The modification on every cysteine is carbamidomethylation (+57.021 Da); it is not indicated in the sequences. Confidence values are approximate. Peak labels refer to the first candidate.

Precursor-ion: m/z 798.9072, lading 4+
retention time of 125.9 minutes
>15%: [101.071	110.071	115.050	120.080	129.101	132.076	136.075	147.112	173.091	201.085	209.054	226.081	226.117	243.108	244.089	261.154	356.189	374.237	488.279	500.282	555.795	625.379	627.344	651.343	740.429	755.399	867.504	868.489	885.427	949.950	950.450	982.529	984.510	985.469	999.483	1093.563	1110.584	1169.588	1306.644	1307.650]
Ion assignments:
* 147.112 = y1 +K
* 261.154 = y2 +N
* 374.237 = y3 +L
* 488.279 = y4 +N
* 651.343 = y5 +Y
* 999.483 = y8 +NSF
* 1169.588 = y10 +GI
* 1306.644 = y11 +H
* 885.427 = y15²⁺
* 949.950 = y16²⁺ +E
* 985.469 = y17²⁺ +A
* 243.108 = b2 +NQ
* 356.189 = b3 +L
* 625.379 = b5 +LR
* 867.504 = b7 +IE
* 982.529 = b8 +D
* 1110.584 = b9 +Q
* 555.795 = b9²⁺
* 129.101 = y1-H2O
* 226.081 = b2-NH3
* 1093.563 = b9-NH3
* 173.091 = int(TA)
* 201.085 = int(AE)
* 244.089 = int(DQ)
* 101.071 = imm(Q)
* 110.071 = imm(H)
* 120.080 = imm(F)
* 136.075 = imm(Y)
* 950.450 = y16²⁺ iso1
* 1307.650 = y11 iso1
Best match: NQLLRIEDQLAETAQYHGINSFYNLNK
How sure: 99%
Alternative assignments: none found
Precursor error: -0.1 ppm
Explained intensity: 78%
Backbone bonds with an ion: 17 of 26
Species: Bacillus subtilis
Precursor neutral mass: 3191.600 Da
Termini: one end was not made by the enzyme

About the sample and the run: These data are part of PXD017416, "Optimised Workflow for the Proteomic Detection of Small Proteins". The biological material was derived from Bacillus subtilis subsp. subtilis str. 168. The sample: strain: 168 trp+; material: cells (intracellular proteins); extract: Lys-C digest; method: Q Exactive, HCD. Acquired with HCD fragmentation.